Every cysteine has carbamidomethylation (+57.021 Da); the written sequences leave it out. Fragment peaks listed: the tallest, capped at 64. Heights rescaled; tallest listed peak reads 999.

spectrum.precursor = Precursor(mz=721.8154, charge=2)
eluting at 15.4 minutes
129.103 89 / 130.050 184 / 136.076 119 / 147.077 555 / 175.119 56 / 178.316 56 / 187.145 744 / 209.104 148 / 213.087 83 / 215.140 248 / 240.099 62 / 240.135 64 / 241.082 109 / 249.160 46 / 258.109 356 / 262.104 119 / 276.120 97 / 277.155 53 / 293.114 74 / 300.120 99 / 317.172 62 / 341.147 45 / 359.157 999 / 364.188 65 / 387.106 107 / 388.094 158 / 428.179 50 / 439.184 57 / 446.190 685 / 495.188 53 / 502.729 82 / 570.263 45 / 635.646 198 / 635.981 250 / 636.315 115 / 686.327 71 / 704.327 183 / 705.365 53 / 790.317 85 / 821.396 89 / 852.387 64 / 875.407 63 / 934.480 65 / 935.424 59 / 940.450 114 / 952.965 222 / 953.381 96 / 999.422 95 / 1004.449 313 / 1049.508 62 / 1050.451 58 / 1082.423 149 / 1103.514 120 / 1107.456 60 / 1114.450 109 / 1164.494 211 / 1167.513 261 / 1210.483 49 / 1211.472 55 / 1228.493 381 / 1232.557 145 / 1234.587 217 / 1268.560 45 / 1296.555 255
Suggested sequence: TLNDM[Oxidation]RQEYEQ
Assignment confidence: 0.99
Modified residues: oxidation on M5 | Monoisotopic mass: 1441.6144 Da | Share of listed intensity explained: 49% | Bonds covered: 8 of 10 | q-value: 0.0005 | Source protein: Keratin, type I cytoskeletal 9 (KRT9, P35527) | Protein positions: 322-332 | Taxon: Homo sapiens | Neutral mass: 1441.616 Da | Specificity: one end was not made by the enzyme | Order taken from the database: T1-L2, R6-Q7
Labelled peaks:
- 187.145: a2
- 147.077: y1
- 1228.493: y9
- 258.109: y2-H2O
- 1004.449: b8
- 1167.513: b9
- 1296.555: b10
- 215.140: b2
- 1164.494: y9-CH4SO
- 130.050: y1-NH3
- 1232.557: b10-CH4SO
- 1103.514: b9-CH4SO
- 136.076: Y immonium
- 940.450: b8-CH4SO
- 1114.450: y8
- 276.120: y2
- 999.422: y7
- 502.729: b8 2+
- 293.114: int. EY
- 852.387: y6
- 875.407: b7
- 935.424: y7-CH4SO
- 1050.451: y8-CH4SO
- 439.184: y3
- 1211.472: y9-NH3
- 1210.483: y9-H2O
- 1268.560: a10

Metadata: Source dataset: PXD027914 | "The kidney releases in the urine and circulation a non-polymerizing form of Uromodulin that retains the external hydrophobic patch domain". The sample analysed here came from Homo sapiens. Conditions of this sample: method: Orbitrap Fusion Lumos, trypsin digest, EThcD. Enzyme: trypsin. The spectra were recorded with HCD fragmentation.